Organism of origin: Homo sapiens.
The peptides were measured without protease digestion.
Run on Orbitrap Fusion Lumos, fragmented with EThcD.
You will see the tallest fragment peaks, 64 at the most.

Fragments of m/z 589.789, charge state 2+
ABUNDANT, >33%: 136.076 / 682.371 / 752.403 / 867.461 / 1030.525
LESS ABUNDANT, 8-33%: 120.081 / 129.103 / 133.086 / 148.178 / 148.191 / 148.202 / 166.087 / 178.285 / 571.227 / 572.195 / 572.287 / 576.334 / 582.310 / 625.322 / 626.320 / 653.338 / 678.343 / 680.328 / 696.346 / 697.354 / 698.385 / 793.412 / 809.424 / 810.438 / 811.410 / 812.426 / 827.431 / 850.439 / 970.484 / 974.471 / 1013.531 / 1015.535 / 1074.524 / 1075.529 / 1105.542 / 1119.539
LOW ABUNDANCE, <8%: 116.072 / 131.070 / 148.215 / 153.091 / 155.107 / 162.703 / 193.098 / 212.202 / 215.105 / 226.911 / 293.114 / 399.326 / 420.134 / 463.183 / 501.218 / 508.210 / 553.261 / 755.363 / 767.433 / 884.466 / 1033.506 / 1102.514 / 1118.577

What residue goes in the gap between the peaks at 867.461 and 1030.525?
Gap of 163.064 observed, consistent with residue mass 163.063 for tyrosine (Y).

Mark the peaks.
y1 +F 166.087, y6 698.385, y7 +E 827.431, z6 682.371, z7 +E 811.410, z8 +Y 974.471, z9 +T 1075.529, b6 680.328, b7 +L 793.412, b8 +G 850.439, c5 626.320, c6 +A 697.354, c7 +L 810.438, c8 +G 867.461, c9 +Y 1030.525, y7-H2O 809.424, y9-NH3 1074.524, z7+H 812.426, b4-H2O 463.183, c6-H 696.346, internal YE 293.114, immonium F 120.081, immonium Y 136.076

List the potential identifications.
  STYEKALGYF (confidence 99%)

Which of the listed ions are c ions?
c5, c6, c7, c8 and c9.

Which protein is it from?
Regulator of microtubule dynamics protein 1 (RMDN1, Q96DB5), residues 239 to 248.

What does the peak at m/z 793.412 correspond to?
At m/z 793.412: b7, corresponding to the first 7 residues (STYEKAL), charge 1+.